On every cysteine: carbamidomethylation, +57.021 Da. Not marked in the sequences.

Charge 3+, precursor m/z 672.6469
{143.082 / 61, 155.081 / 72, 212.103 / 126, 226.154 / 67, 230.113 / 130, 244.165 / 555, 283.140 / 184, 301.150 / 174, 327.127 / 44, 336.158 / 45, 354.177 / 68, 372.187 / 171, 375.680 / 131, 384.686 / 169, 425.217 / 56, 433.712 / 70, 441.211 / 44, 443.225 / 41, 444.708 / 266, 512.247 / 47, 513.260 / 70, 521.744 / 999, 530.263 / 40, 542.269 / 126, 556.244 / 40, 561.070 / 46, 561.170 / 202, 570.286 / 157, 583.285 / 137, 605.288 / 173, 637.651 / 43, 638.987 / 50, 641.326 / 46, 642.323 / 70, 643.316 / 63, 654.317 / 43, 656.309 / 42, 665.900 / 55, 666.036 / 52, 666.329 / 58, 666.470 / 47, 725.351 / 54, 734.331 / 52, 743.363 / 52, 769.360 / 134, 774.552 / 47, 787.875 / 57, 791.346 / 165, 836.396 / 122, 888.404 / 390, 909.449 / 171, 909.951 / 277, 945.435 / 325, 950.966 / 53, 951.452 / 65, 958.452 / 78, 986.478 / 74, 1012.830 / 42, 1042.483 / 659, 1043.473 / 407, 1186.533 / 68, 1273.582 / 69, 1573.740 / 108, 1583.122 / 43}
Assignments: y12++ 521.744, y12 1042.483, y10 888.404, y11 945.435, y10++ 444.708, b4-H2O 283.140, b4 301.150, y7 605.288, b5 372.187, y9 791.346, b8-H2O 583.285, b3 230.113, b3-H2O 212.103, int(PG) 155.081, y15 1273.582, y14 1186.533, b5-H2O 354.177, b2 143.082, b6-H2O 425.217, b10-H2O 725.351, y8 734.331, b10 743.363, b9-H2O 654.317, b6 443.225, y6-H2O 530.263
Peptide call: AASAAAASAASGSPGPGEGSAGGEK
Confidence: 98%
Competing matches: -
Chemical formula: C80H130N26O35; Precursor error: -0.2 ppm; Matched intensity: 53%; Bond coverage: 13 of 24; Protein match: Transcription intermediary factor 1-beta (TRIM28, Q13263); Location: 7-31; Order not fixed by the main ion series: A7-A10, G12-S13, G19-K25

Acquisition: The specimen is from Homo sapiens. Experimental condition: strain: NB4; material: cells; medium: RPMI-1640; method: label-free nanoLC-MS/MS, Q Exactive, Top10 HCD. Fragmentation mode: HCD.